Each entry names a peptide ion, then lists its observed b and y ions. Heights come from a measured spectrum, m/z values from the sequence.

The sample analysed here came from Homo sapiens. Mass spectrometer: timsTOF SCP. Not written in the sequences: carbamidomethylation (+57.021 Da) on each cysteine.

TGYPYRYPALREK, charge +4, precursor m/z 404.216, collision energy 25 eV
419.193	100	b4
432.257	76	y3
535.259	63	b9++
545.341	55	y4
598.333	85	y9++
616.378	41	y5
646.859	77	y10++
713.430	76	y6

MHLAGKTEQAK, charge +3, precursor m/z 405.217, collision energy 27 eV
218.150	13	y2
269.107	64	b2
346.208	23	y3
352.701	29	y6++
381.211	24	y7++
382.191	36	b3
416.730	37	y8++
434.721	17	b8++
453.228	10	b4
473.272	29	y9++
475.251	15	y4
510.249	9	b5
541.801	20	y10++
576.299	100	y5
638.344	4	b6
704.394	6	y6
739.392	10	b7
761.415	35	y7
832.452	17	y8
868.435	11	b8
945.536	8	y9

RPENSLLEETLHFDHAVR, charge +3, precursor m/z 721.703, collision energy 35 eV
254.161	49	b2
372.693	60	y6++
383.204	47	b3
441.222	48	y7++
482.283	100	y4
497.764	84	y8++
534.770	57	b9++
548.288	50	y9++
584.279	50	b5
585.293	50	b10++
597.310	39	y5
697.363	39	b6
710.365	52	b12++
744.379	70	y6
841.413	44	b14++
881.438	28	y7
939.489	24	b8
945.461	56	b16++
994.522	26	y8
994.995	49	b17++

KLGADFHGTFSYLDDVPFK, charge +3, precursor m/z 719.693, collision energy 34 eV
391.234	41	y3
464.238	84	b9++
485.272	86	b5
490.302	84	y4
581.288	16	b11++
632.340	8	b6
662.820	60	b12++
719.362	79	b13++
720.356	100	y6
833.440	59	y7
834.389	65	b15++
1014.989	73	y18++
1074.537	36	b10

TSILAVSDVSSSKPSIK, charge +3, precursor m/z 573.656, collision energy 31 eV
260.197	26	y2
302.171	16	b3
347.229	20	y3
415.255	19	b4
417.240	10	y8++
444.282	87	y4
466.774	37	y9++
486.292	30	b5
524.288	23	y10++
567.804	68	y11++
572.377	15	y5
617.338	29	y12++
652.856	100	y13++
659.409	12	y6
672.393	11	b7
709.398	81	y14++
730.386	12	b15++
746.441	42	y7
765.940	16	y15++
787.420	16	b8
809.457	19	y16++
833.473	61	y8
932.541	10	y9
1047.568	17	y10
1134.600	16	y11
1233.668	4	y12
1304.706	12	y13

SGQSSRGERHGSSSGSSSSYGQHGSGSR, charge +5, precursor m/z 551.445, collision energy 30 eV
300.646	59	y6++
393.186	55	y8++
406.204	28	y4
463.226	57	y5
473.228	51	b9++
474.718	97	y9++
518.234	100	y10++
561.750	92	y11++
570.269	22	b11++
600.285	84	y6
603.284	15	b6
605.266	76	y12++
613.785	41	b12++
648.782	36	y13++
657.301	24	b13++
677.293	58	y14++
700.817	42	b14++
720.809	34	y15++
728.343	10	y7
729.327	46	b15++
764.325	33	y16++
772.843	49	b16++
785.365	33	y8
789.349	24	b8
807.841	40	y17++
816.359	39	b17++
859.875	52	b18++
903.391	36	b19++
948.428	23	y9

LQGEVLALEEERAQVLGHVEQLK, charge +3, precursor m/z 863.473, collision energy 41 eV
242.150	62	b2
299.171	55	b3
428.214	68	b4
462.269	62	y8++
517.298	61	y4
527.282	58	b5
575.833	100	y10++
616.366	53	y5
640.366	61	b6
711.404	6	b7
753.923	87	y13++
810.447	29	y7
882.966	43	y15++
923.531	62	y8
939.508	66	y16++
1022.599	46	y9
1031.568	55	y18++
1081.102	94	y19++
1174.134	74	y21++
1238.164	6	y22++

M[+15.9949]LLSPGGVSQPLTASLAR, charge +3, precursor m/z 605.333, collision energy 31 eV
261.127	50	b2
374.211	50	b3
414.751	63	y8++
446.272	26	y4
461.243	62	b4
517.309	78	y5
615.317	18	b6
618.357	100	y6
672.339	34	b7
677.378	34	y14++
731.441	89	y7
771.407	35	b8
828.494	64	y8
858.439	43	b9
956.552	36	y9
986.498	30	b10

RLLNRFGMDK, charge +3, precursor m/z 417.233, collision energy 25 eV
270.192	24	b2
327.214	35	b5++
383.277	29	b3
429.259	34	b7++
450.202	36	y4
490.753	40	y8++
494.779	36	b8++
497.319	25	b4
547.295	34	y9++
552.293	100	b9++
597.270	22	y5
653.421	8	b5
857.510	33	b7
980.498	33	y8

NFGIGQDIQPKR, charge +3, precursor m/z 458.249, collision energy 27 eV
262.119	47	b2
400.267	56	y3
471.262	29	y8++
527.804	48	y9++
528.325	59	y4
556.315	50	y10++
641.409	33	y5
756.436	100	y6
941.516	34	y8

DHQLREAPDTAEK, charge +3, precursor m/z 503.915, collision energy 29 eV
253.093	22	b2
276.155	20	y2
325.672	16	b5++
330.664	26	y6++
347.193	53	y3
381.152	13	b3
390.193	22	b6++
425.712	25	b7++
448.240	49	y4
474.238	45	b8++
494.236	20	b4
508.754	23	y9++
531.752	100	b9++
563.267	21	y5
565.296	29	y10++
582.276	51	b10++
617.794	17	b11++
629.325	78	y11++
650.337	4	b5
660.320	56	y6
682.315	17	b12++
731.357	13	y7
779.379	23	b6
850.417	21	b7
860.400	25	y8
947.469	25	b8
1062.496	6	b9
1163.544	10	b10